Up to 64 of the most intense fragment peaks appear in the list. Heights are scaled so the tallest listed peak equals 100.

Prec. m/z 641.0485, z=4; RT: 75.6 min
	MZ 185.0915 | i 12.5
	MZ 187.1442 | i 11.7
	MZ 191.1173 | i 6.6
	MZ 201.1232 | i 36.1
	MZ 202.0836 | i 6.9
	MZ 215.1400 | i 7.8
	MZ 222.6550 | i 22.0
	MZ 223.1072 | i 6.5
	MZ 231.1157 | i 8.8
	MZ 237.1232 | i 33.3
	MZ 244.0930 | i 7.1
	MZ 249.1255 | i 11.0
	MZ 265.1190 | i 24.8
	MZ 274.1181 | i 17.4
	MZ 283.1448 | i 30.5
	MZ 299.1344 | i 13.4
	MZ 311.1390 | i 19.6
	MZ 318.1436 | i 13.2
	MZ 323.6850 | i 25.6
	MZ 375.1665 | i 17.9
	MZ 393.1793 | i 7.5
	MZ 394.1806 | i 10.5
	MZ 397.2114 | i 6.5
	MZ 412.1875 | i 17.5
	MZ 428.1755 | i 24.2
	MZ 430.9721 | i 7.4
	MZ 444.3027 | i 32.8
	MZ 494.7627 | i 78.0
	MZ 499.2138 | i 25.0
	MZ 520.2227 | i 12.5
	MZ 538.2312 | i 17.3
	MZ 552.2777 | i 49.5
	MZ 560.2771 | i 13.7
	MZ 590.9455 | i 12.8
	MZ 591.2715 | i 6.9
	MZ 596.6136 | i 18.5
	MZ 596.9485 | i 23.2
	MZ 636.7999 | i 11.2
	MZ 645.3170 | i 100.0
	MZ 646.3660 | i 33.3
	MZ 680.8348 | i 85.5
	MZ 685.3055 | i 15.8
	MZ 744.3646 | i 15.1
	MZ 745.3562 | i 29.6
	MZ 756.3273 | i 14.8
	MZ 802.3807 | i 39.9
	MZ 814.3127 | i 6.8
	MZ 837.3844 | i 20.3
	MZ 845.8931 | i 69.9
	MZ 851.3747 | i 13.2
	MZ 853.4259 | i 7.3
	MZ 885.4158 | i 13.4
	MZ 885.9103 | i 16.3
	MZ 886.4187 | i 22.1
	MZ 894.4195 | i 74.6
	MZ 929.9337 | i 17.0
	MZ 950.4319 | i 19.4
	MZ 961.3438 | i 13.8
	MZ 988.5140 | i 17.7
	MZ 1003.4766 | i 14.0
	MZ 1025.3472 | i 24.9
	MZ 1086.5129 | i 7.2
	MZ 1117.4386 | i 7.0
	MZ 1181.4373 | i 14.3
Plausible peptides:
1. GSFTYFAPSNEAWDNLDSDIRR (confidence 0.99)
PTMs: none
Bonds covered: 13 of 21
Order not shown by the fragments: G1-T4, N15-D17, S18-D19, I20-R22
Peak assignments: y10^2+ at 645.3170 | y11^2+ at 680.8348 | y8^2+ at 494.7627 | y15^2+ at 894.4195 | y14^2+ at 845.8931 | y9^2+ at 552.2777 | y13^2+ at 802.3807 | int(TY-CO) at 237.1232 | y5 at 646.3660 | y3 at 444.3027 | int(YF-CO) at 283.1448 | y12^2+ at 745.3562 | y5^2+ at 323.6850 | int(PSNEA) at 499.2138 | int(TY) at 265.1190 | int(PSNE) at 428.1755 | y15^3+ isotope at 596.9485 | y15-NH3^2+ isotope at 886.4187 | y3^2+ at 222.6550 | y14-NH3^2+ at 837.3844 | int(YF) at 311.1390 | y15^3+ at 596.6136 | b4-H2O at 375.1665 | y8 at 988.5140 | int(FTY) at 412.1875 | b3-H2O at 274.1181 | b5-H2O at 538.2312 | y16^2+ at 929.9337 | y15-NH3^2+ at 885.9103 | b6-H2O at 685.3055 | y6-NH3 at 744.3646 | b7-H2O at 756.3273 | y17^2+ at 1003.4766 | int(PSN) at 299.1344 | y15-H2O^2+ at 885.4158 | int(PS) at 185.0915 | p-NH3^4+ at 636.7999 | int(FT) at 249.1255 | b4 at 393.1793 | y9-NH3 at 1086.5129 | int(NE) at 244.0930 | int(SN) at 202.0836

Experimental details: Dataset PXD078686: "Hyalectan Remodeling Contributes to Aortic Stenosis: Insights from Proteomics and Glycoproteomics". This one is from Homo sapiens. Recorded for this sample: material: aortic valve leaflet; extract: 4 M guanidine hydrochloride extract (core matrisome), deglycosylated. The protease used was trypsin. Which instrument and fragmentation? Q Exactive HF and HCD.